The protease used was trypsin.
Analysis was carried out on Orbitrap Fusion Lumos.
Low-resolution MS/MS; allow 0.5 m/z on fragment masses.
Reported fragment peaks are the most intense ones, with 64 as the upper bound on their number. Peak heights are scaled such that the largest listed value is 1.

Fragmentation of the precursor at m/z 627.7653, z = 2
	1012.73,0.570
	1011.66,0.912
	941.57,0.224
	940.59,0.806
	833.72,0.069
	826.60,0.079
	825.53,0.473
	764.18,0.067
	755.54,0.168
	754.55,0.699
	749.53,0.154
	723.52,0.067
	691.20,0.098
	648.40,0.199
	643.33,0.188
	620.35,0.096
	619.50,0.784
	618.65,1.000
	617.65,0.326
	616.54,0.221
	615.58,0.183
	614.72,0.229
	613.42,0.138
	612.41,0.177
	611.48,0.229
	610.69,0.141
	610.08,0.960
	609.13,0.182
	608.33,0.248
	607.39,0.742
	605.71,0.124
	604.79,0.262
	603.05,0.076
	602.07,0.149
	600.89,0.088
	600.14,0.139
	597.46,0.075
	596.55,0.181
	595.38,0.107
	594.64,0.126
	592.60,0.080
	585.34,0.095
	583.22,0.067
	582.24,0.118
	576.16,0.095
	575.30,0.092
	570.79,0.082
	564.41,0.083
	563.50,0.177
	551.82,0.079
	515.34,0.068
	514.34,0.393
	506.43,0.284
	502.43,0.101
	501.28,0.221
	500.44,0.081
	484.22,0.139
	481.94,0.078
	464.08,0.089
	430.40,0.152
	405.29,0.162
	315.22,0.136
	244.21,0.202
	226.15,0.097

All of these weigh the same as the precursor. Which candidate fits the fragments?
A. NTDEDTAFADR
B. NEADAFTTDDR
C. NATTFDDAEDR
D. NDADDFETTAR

B = NEADAFTTDDR. Tally of matched b and y ions: 2 for A, 14 for B, 3 for C and 1 for D.

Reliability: 99%
Identified fragments: y3 at 405.29 | y4 at 506.43 | y5 at 607.39 | y6 at 754.55 | y7 at 825.53 | y8 at 940.59 | y9 at 1011.66 | b2 at 244.21 | b3 at 315.22 | b4 at 430.40 | b5 at 501.28 | b6 at 648.40 | b7 at 749.53 | b2-H2O at 226.15 | b5-NH3 at 484.22 | b8-NH3 at 833.72 | parent-H2O^2 at 618.65 | b5+i at 502.43 | y5+i at 608.33 | y6+i at 755.54 | y7+i at 826.60 | y8+i at 941.57 | y9+i at 1012.73